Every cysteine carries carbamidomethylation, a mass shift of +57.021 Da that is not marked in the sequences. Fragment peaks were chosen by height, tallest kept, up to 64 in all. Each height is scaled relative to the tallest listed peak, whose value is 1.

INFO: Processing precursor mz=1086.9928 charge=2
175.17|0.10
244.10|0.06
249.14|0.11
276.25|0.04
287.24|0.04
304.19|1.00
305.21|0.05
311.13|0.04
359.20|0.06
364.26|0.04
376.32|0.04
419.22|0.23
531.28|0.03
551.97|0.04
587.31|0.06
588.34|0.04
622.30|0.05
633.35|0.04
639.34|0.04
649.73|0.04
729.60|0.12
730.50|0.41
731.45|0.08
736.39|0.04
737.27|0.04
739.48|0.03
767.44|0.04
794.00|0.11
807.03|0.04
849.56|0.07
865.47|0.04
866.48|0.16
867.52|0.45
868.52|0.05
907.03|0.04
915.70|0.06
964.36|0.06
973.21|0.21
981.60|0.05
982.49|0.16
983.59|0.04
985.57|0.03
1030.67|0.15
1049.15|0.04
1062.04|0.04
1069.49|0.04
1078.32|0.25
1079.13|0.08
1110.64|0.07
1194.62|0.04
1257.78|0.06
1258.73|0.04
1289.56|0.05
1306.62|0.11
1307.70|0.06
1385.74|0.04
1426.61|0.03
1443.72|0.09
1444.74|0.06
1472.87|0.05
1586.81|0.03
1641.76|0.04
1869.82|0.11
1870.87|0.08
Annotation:
y1 +R: 175.17
y2 +E: 304.19
y3 +N(deam): 419.22
y5 +TL: 633.35
y6 +P: 730.50
y7 +H: 867.52
y8 +D: 982.49
y9 +K: 1110.64
y10 +F: 1257.78
y11 +Q: 1385.74
y12 +S: 1472.87
y13 +N: 1586.81
y13^2+: 794.00
y16^2+ +NED: 973.21
y17^2+ +N(deam): 1030.67
b5: 587.31
b11: 1306.62
b12 +H: 1443.72
b14 +PT: 1641.76
b16 +LN(deam): 1869.82
y2-17: 287.24
y7-18: 849.56
y15-18^2+: 907.03
b11-17: 1289.56
b12-17: 1426.61
precursor-18^2+: 1078.32
y6 isotope: 731.45
y7 isotope: 868.52
y8 isotope: 983.59
y10 isotope: 1258.73
b11 isotope: 1307.70
b12 isotope: 1444.74
b16 isotope: 1870.87
Possible sequences:
1) IN(deam)NEDNSQFKDHPTLN(deam)ER (uncertain)
2) INN(deam)EDNSQFKDHPTLN(deam)ER (uncertain)
The peaks do not settle the modification site.

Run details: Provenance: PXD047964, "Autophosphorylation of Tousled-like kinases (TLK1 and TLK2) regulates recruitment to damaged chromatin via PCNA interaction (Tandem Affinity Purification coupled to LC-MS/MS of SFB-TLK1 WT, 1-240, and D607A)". Sample origin: Homo sapiens. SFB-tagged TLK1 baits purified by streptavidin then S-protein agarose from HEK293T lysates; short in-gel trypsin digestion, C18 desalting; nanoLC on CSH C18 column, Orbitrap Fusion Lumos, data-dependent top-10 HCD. Experimental condition: strain: HEK293T; material: cells; treatment: tandem affinity purification with SFB-TLK1 bait; extract: streptavidin and S-protein affinity purified complexes. The digestion used trypsin. Acquisition was done on Orbitrap Fusion Lumos. Expect fragment mass errors of up to 0.5 m/z.